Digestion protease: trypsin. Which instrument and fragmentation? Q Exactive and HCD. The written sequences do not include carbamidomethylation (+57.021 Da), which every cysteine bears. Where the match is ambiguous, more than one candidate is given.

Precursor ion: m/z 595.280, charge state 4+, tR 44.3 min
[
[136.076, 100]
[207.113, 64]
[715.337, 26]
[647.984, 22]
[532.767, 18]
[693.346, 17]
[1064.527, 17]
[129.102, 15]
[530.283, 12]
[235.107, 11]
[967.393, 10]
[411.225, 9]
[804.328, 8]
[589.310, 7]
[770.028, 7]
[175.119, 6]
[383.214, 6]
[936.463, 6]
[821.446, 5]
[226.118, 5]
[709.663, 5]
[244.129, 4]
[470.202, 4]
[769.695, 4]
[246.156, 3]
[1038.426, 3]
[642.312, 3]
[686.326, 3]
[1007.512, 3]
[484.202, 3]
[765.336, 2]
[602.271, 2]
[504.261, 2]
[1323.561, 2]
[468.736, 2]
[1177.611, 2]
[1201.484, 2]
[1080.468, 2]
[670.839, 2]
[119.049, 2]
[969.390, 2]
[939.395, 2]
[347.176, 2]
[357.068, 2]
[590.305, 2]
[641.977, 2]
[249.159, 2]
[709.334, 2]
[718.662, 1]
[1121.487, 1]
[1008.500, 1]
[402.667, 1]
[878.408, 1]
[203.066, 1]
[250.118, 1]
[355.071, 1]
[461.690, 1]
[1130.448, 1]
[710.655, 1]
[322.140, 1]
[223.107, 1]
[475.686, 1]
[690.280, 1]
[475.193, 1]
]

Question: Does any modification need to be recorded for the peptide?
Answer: No modifications to list.

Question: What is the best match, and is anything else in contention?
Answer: {"AYSDMREANYIGADKYFHAR": "98%"}

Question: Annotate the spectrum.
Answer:
- imm Y, 136.076
- y1, 175.119
- int(SD), 203.066
- a2, 207.113
- b2, 235.107
- int(DK), 244.129
- y2, 246.156
- b3, 322.140
- y5^2+, 347.176
- y3, 383.214
- y6^2+, 411.225
- y7^2+, 468.736
- y8^2+, 504.261
- y4, 530.283
- y9^2+, 532.767
- y10^2+, 589.310
- y16^3+, 647.984
- y11^2+, 670.839
- y17^3+, 686.326
- y5, 693.346
- y18^3+, 715.337
- y19^3+, 769.695
- y19^3+ M+1, 770.028
- y6, 821.446
- y7, 936.463
- y8, 1007.512
- b9, 1038.426
- y9, 1064.527
- y10, 1177.611
- b10, 1201.484

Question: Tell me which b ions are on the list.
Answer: b2, b3, b9 and b10.